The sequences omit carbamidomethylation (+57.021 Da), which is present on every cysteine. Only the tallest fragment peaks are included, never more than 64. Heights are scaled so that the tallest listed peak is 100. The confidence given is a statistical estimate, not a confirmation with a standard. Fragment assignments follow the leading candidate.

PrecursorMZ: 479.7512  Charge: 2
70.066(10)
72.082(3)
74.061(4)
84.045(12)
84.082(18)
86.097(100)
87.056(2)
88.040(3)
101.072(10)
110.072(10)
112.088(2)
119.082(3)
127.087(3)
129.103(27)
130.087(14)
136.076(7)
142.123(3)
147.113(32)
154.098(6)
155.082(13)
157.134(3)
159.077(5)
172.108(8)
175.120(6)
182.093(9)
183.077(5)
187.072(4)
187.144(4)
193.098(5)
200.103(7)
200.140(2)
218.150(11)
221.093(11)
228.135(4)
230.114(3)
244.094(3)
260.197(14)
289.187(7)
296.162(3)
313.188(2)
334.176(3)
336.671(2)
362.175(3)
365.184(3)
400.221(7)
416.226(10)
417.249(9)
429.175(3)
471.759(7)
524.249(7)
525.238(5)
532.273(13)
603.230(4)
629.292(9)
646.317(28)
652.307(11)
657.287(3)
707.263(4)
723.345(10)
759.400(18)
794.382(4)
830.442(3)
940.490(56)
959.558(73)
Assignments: 84.045 imm. Q-NH3; 84.082 imm. K-NH3; 86.097 imm. L/I; 87.056 imm. N; 88.040 imm. D; 101.072 a1; 129.103 y1-H2O; 130.087 y1-NH3; 147.113 y1; 172.108 a2; 182.093 b2-H2O; 183.077 b2-NH3; 200.103 b2; 200.140 y2-H2O; 218.150 y2; 228.135 internal-LN; 244.094 internal-DQ; 289.187 y3; 296.162 b3-NH3; 313.188 b3; 400.221 y4-NH3; 417.249 y4; 429.175 internal-NDQA; 524.249 b5-H2O; 532.273 y5; 629.292 y6-NH3; 646.317 y6; 652.307 b6-H2O; 723.345 b7-H2O; 759.400 y7; 794.382 b8-H2O; 830.442 y8
Assignment: QALNDQAAK
Certainty: very strong
Modified residues: none
Formula: C39H67N13O15
Error: -0.1 ppm
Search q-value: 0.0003
Neutral mass: 957.488 Da

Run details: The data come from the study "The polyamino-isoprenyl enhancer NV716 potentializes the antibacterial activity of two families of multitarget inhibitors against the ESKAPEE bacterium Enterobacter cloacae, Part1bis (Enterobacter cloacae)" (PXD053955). Organism of origin: Enterobacter cloacae. The sample: strain: ATCC 23355; material: cell lysate; extract: streptavidin enrichment of click-labelled proteins. Digested with trypsin. Which instrument? Q Exactive Plus. Fragment peaks have been charge-reduced to 1+ wherever their charge could be determined.